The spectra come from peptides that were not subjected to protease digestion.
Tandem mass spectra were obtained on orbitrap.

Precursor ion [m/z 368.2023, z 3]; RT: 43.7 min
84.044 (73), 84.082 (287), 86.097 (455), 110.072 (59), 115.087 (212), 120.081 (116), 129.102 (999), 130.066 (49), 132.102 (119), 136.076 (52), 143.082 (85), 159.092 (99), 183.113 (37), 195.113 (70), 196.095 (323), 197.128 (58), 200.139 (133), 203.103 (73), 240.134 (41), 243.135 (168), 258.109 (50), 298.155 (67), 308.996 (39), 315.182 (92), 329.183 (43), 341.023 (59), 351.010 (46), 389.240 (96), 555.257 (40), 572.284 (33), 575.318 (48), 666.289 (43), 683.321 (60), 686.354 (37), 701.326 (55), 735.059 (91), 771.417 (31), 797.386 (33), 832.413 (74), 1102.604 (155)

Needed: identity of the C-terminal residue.
That is leucine or isoleucine (L/I).

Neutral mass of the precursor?
Using (m/z − 1.00728) × 3, the mass is 1101.585 Da.

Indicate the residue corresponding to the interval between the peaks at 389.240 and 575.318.
Taking the difference yields 186.078, in agreement with tryptophan (W), residue mass 186.079.

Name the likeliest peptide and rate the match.
#1 AAKEQWKEL (0.99)

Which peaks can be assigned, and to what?
84.044 (imm E-H2O) | 84.082 (imm K-NH3) | 86.097 (imm L/I) | 115.087 (a2+) | 132.102 (y1+) | 143.082 (b2+) | 159.092 (imm W) | 243.135 (y2-H2O+) | 329.183 (int. AKE) | 389.240 (y3+) | 572.284 (int. KEQW) | 575.318 (y4+) | 686.354 (y5-NH3+)